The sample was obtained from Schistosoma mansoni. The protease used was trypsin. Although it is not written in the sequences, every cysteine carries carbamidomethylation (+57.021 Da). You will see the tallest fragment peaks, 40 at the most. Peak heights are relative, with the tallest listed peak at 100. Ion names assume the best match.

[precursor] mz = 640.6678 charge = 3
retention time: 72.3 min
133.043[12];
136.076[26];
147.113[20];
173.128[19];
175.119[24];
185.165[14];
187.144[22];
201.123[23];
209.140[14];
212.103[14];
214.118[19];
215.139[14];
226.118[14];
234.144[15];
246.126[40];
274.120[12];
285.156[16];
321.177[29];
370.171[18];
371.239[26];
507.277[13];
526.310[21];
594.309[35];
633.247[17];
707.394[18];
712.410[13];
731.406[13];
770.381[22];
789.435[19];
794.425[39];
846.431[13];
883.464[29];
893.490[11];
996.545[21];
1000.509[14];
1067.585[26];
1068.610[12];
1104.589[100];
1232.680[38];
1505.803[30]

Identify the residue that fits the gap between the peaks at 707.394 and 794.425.
For a gap of 87.031, the match is serine (S), with residue mass 87.032.

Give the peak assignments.
147.113 (y1 +K) | 234.144 (y2 +S) | 321.177 (y3 +S) | 507.277 (y5 +SV) | 594.309 (y6 +S) | 707.394 (y7 +L) | 794.425 (y8 +S) | 893.490 (y9 +V) | 1104.589 (y11 +PN) | 1232.680 (y12 +K) | 1505.803 (y14 +CI) | 133.043 (imm C(cam))

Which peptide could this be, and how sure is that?
GSNGVCIKPNVSLSSVSSK [very strong, 99%]

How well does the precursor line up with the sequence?
m/z (calc) = 640.6667; error = +1.7 ppm.